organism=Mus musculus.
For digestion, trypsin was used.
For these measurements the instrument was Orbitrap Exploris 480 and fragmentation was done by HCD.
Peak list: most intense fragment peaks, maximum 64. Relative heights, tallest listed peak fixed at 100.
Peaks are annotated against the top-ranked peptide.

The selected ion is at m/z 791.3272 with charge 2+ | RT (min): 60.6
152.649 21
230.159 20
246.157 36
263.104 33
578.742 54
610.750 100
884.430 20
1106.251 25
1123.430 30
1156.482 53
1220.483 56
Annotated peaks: 246.157 y2, 1123.430 y10, 1220.483 y11, 610.750 y11²⁺, 263.104 b2, 1156.482 y11-CH4SO
Leading candidate: FDVPGDENAEM[Oxidation]DAR - 90%
PTMs: oxidation on M11
Chemical formula: C64H96N18O27S
Monoisotopic mass: 1580.6413 Da
Bonds covered: 4 of 13
Protein match: Ras GTPase-activating-like protein IQGAP1 (Iqgap1, Q9JKF1)
Residues: 1369-1382
Organism: Mus musculus
Measured neutral mass: 1580.640 Da
Stretches of unproven order: F1-D2, G5-D12, A13-R14